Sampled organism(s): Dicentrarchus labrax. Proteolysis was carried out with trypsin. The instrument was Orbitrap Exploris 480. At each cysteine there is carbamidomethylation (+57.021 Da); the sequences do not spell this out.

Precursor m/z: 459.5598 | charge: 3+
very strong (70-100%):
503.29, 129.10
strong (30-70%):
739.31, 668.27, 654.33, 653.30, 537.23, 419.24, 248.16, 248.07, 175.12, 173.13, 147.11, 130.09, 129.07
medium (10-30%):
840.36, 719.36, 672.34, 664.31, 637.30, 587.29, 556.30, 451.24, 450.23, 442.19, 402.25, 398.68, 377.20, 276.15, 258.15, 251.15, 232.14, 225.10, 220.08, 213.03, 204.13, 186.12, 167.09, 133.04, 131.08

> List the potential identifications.
GKHITTAMCTEK
Confidence: almost certain, 99%

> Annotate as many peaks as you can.
147.11 y1, 276.15 y2, 377.20 y3, 537.23 y4, 668.27 y5, 739.31 y6, 840.36 y7, 186.12 b2, 129.10 y1-H2O, 130.09 y1-NH3, 258.15 y2-H2O, 419.24 b4-NH3, 133.04 immonium C(cam)

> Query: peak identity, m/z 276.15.
The peak at m/z 276.15 is assigned to y2, which represents the last 2 residues (EK), charge 1+.